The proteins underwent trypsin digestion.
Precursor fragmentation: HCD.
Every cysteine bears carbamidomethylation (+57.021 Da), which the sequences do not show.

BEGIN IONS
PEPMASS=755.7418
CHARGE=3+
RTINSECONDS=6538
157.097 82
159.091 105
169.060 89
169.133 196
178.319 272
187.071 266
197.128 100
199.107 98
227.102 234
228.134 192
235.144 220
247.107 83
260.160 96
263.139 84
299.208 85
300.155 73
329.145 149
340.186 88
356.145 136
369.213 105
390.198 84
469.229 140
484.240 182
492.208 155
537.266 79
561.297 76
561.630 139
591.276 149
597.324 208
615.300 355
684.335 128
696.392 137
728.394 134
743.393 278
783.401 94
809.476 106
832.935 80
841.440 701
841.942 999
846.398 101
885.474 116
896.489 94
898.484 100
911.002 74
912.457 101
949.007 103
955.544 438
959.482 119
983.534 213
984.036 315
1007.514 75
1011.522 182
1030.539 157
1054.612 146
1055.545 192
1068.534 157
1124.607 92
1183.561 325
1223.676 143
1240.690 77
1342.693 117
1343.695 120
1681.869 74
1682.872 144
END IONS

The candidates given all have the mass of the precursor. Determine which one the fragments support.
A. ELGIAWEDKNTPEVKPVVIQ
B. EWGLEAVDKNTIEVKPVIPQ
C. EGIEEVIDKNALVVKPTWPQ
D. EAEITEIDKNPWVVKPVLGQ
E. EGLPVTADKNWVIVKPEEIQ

Final answer: E, EGLPVTADKNWVIVKPEEIQ. Matched b and y fragment ions: 4 for A, 0 for B, 3 for C, 0 for D and 11 for E.

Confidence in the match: confident
What each peak is: 955.54 [y8]; 615.30 [y5]; 984.04 [y17++ M+1]; 743.39 [y6]; 187.07 [b2]; 983.53 [y17++]; 597.32 [b6]; 484.24 [int KPEE]; 1054.61 [y9]; 1223.68 [y10-NH3]; 469.23 [int PEEI]; 356.15 [int PEE]; 885.47 [y15++]; 159.09 [imm W]; 369.21 [int PVTA]; 260.16 [y2]; 169.06 [b2-H2O]; 1240.69 [y10]; 1007.51 [b10-H2O]; 300.16 [b3]
Probable second peptide in the scan: VGAVDGDIVFFGADK/2 at m/z 755.38, with 157.10 [b2]; 228.13 [b3]; 390.20 [y4]; 537.27 [y5]; 684.34 [y6]; 783.40 [y7]; 896.49 [y8]; 1068.53 [y10]; 1183.56 [y11]